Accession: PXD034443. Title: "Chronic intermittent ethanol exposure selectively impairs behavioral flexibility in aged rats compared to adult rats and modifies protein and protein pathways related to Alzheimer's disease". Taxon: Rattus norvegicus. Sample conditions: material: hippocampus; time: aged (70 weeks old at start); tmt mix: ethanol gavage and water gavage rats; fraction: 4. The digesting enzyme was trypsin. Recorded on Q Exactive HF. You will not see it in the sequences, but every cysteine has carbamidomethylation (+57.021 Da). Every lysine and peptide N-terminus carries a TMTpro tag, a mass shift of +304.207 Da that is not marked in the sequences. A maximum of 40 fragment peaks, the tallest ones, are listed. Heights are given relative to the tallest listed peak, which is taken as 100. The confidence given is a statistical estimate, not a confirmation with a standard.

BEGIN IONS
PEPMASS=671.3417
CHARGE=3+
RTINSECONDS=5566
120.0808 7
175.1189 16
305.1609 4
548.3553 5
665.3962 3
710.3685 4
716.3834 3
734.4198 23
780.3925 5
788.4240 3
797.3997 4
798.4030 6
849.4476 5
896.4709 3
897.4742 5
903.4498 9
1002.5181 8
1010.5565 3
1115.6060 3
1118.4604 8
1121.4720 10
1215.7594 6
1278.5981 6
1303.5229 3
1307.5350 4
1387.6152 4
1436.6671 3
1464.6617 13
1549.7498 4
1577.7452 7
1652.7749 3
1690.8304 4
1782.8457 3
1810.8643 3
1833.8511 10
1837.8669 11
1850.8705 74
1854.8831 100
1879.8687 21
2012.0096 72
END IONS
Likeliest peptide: FLTCSVEDGELIFR with a sodium ion in place of a proton (+21.982 Da) (unlocalised)
Estimated confidence: possible, 40%
Annotated peaks: 175.1189 is y1, 548.3553 is y4, 734.4198 is y6, 849.4476 is y7, 1278.5981 is b8, 1464.6617 is b10, 1577.7452 is b11, 1690.8304 is b12, 305.1609 is y2-17, 1436.6671 is a10, 1549.7498 is a11, 2012.0096 is precursor, 120.0808 is immonium F